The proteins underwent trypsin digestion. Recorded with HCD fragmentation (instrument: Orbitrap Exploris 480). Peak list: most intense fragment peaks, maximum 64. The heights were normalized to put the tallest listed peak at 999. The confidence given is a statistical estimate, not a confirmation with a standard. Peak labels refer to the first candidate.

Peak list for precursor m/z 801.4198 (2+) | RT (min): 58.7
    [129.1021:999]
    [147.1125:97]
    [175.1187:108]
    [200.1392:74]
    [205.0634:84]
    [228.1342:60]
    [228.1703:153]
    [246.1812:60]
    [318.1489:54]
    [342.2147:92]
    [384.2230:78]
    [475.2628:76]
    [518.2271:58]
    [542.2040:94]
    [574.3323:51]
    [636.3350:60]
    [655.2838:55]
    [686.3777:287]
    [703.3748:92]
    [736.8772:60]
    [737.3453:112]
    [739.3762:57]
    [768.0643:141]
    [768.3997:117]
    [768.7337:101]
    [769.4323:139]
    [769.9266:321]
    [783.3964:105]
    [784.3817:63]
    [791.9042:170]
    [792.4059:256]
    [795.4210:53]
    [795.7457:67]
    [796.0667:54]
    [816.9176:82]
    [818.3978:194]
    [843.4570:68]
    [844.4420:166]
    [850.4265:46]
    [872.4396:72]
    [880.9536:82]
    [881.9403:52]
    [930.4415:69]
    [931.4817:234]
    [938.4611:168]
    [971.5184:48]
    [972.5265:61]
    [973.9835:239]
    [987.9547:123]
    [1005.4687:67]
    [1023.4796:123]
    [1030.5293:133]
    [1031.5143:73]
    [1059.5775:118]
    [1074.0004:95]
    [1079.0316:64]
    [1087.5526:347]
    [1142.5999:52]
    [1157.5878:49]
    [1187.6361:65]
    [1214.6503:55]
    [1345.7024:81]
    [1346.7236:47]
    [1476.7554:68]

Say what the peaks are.
175.12  y1 +R
475.26  y4 +TAQ
574.33  y5 +V
703.37  y6 +E
818.40  y7 +D
931.48  y8 +L
1059.58  y9 +K
1187.64  y10 +Q
792.41  precursor-H2O 2+

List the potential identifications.
VM(+15.99)PAQKLDEVTAQR
Probability correct: 90%
Other contenders: VMP(+15.99)AQKLDEVTAQR - 10%
Localization is not certain.